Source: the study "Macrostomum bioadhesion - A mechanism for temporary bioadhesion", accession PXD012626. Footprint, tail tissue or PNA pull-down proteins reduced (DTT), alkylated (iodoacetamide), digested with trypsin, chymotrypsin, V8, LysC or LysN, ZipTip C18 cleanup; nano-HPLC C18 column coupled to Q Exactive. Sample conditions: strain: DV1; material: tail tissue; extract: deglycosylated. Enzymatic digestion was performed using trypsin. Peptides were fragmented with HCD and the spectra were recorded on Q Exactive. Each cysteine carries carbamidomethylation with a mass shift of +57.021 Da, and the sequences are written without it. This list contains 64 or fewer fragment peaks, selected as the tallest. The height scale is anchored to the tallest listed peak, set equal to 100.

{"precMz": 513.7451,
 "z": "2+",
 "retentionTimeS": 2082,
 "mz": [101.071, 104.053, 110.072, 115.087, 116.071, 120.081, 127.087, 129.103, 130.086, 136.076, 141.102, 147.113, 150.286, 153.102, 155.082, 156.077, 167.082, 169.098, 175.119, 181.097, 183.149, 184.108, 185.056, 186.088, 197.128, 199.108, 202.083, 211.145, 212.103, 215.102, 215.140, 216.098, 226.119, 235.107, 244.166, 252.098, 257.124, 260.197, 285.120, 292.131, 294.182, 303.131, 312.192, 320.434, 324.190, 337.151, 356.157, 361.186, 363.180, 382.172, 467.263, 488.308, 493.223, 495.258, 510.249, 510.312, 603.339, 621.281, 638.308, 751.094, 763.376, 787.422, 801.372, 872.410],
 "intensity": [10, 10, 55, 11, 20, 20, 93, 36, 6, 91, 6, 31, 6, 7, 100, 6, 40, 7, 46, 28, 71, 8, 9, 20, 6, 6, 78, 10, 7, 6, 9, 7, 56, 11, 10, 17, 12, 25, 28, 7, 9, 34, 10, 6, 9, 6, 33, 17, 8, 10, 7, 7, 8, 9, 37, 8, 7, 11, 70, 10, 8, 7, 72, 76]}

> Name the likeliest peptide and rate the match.
GPAYQFGMR, probability 0.99

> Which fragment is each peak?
{"155.082": "b2", "127.087": "a2", "136.076": "Y immonium", "872.410": "y7", "801.372": "y6", "638.308": "y5", "226.119": "b3", "175.119": "y1", "510.249": "y4", "120.081": "F immonium", "621.281": "y5-17", "235.107": "internal-AY", "104.053": "M immonium", "101.071": "Q immonium", "363.180": "y3", "493.223": "y4-17", "292.131": "internal-YQ", "169.098": "internal-PA", "141.102": "internal-PA-28"}